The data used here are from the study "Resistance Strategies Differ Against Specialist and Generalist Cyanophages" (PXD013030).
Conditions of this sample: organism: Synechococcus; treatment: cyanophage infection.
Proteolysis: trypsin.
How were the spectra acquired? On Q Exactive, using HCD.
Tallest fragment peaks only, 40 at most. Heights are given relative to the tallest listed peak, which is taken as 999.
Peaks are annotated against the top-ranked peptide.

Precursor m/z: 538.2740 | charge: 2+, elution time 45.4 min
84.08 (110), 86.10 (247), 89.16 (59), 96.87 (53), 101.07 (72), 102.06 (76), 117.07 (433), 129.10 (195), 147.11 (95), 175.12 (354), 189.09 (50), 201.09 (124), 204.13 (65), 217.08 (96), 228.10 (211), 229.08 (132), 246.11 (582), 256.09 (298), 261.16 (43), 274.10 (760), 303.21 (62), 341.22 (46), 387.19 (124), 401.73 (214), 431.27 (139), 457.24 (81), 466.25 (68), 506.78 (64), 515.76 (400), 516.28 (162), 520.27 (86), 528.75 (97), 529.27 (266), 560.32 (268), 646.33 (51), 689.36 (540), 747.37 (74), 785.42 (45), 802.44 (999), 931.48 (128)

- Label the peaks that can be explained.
  84.08 -> imm(K-NH3); 86.10 -> imm(L/I); 101.07 -> imm(Q); 102.06 -> imm(E); 117.07 -> a1; 175.12 -> y1; 246.11 -> a2; 256.09 -> b2-H2O; 274.10 -> b2; 303.21 -> y2; 387.19 -> b3; 401.73 -> y6^2; 431.27 -> y3; 457.24 -> y7-H2O^2; 466.25 -> y7^2; 529.27 -> precursor-H2O^2; 560.32 -> y4; 689.36 -> y5; 785.42 -> y6-NH3; 802.44 -> y6; 931.48 -> y7

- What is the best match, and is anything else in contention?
  [Carbamidomethyl]-SELEEQKR
Chance of being right: 85%